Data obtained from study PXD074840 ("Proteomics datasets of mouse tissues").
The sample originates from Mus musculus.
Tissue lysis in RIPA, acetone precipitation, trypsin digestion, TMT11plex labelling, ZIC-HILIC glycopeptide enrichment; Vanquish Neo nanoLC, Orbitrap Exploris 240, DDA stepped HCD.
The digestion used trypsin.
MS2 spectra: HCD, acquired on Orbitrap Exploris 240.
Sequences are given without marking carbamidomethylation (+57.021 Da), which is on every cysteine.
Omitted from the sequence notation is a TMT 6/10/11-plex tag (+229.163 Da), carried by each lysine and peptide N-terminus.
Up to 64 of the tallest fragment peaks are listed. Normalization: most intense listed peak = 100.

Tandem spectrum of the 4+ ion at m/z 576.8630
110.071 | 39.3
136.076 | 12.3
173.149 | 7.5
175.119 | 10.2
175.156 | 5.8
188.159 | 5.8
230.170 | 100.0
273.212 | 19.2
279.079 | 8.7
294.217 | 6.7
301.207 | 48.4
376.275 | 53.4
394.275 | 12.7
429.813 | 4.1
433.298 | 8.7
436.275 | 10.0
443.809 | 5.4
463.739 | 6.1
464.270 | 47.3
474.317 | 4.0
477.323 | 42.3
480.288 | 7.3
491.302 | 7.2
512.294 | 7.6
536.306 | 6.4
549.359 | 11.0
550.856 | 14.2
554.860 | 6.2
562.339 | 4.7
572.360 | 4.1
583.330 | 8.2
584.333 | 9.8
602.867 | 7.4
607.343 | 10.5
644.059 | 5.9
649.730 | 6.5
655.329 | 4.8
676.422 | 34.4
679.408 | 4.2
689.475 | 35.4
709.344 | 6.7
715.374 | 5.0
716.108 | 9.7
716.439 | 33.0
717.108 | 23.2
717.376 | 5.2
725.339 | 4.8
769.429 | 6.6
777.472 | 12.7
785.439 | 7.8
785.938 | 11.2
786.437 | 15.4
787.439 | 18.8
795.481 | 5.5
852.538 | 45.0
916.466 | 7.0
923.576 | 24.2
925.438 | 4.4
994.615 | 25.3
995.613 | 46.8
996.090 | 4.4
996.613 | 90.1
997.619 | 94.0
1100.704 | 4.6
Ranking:
* KLSVVDQEKVDK | 90%
Modifications: only the fixed ones
Molecular formula: C92[13C]16H186N20[15N]4O29
Intensity explained: 19%
Backbone bonds with an ion: 8 of 11
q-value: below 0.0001
Protein match: Beta-enolase (Eno3, P21550)
Location: 81-92
Taxon: Mus musculus
Neutral mass: 2303.423 Da
Order not fixed by the main ion series: L2-S3, V5-D6, Q7-E8
Fragment ions: intact tag 230.170, b1++ 294.217, y1 376.275, b3++ 394.275, b4++ 443.809, y4++ 474.317, y2 491.302, b6++ 550.856, b9+++ 572.360, y6++ 602.867, b8++ 679.408, b6 1100.704